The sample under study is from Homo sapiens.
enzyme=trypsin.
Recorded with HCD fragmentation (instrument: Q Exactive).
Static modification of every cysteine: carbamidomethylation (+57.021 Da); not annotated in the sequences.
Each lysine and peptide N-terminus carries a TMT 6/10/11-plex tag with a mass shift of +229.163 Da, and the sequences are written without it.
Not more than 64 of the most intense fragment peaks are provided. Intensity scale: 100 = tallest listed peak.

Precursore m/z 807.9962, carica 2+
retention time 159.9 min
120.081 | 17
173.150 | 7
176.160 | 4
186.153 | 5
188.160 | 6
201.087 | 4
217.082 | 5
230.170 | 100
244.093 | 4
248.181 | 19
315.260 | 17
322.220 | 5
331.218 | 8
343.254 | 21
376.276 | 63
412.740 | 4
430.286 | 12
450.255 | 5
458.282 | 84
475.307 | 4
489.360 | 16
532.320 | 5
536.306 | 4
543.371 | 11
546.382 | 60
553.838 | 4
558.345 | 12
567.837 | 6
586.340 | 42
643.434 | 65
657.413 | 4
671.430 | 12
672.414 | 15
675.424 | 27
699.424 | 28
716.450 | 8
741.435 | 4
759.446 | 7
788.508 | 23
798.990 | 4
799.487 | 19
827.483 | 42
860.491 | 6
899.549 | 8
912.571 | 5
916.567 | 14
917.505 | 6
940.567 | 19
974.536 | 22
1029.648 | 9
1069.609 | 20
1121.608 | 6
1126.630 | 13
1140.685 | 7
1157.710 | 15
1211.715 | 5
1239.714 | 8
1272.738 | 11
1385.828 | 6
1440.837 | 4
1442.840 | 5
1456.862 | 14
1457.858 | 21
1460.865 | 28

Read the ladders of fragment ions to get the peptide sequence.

Converting the precursor at m/z 807.9962 (2+) to neutral mass gives 1613.978 Da.

From the C-terminus, the y series, with water plus one proton (19.018) as its origin:
y1 376.276: +357.258 = K(+229.16)
y2 489.360: +113.084 = L/I
y3 546.382: +57.022 = G
y4 675.424: +129.042 = E
y5 788.508: +113.084 = L/I
y6 916.567: +128.059 = Q
y7 1029.648: +113.081 = L/I
y8 1157.710: +128.062 = Q
y9 1272.738: +115.028 = D
Gap from the last y ion to MH+: 342.25 = L/I with the terminal +229.16

b series, read from the N-terminus, beginning at a proton (1.007):
b1 343.254: +342.247 = L/I with the terminal +229.16
b2 458.282: +115.028 = D
b3 586.340: +128.058 = Q
b4 699.424: +113.084 = L/I
b5 827.483: +128.059 = Q
b6 940.567: +113.084 = L/I
b7 1069.609: +129.042 = E
b8 1126.630: +57.021 = G
b9 1239.714: +113.084 = L/I
Step from the final b ion to the whole peptide (MH+ - H2O): 357.26 = K(+229.16)

The matched sequence, LDQLQLEGLK, has a theoretical mass of 1613.976 Da. These steps cannot tell L from I.

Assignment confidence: 0.99
Ion assignments: whole tag = 230.170, int. DQ = 244.093, a1 = 315.260, b1 = 343.254, y1 = 376.276, a2 = 430.286, b2 = 458.282, y2 = 489.360, y3 = 546.382, a3 = 558.345, b3 = 586.340, y4-H2O = 657.413, a4 = 671.430, y4 = 675.424, b4 = 699.424, y5 = 788.508, prec-H2O 2+ = 798.990, prec-NH3 2+ = 799.487, b5 = 827.483, a6 = 912.571, y6 = 916.567, b6 = 940.567, y7 = 1029.648, b7 = 1069.609, b8 = 1126.630, y8-NH3 = 1140.685, y8 = 1157.710, a9 = 1211.715, b9 = 1239.714, y9 = 1272.738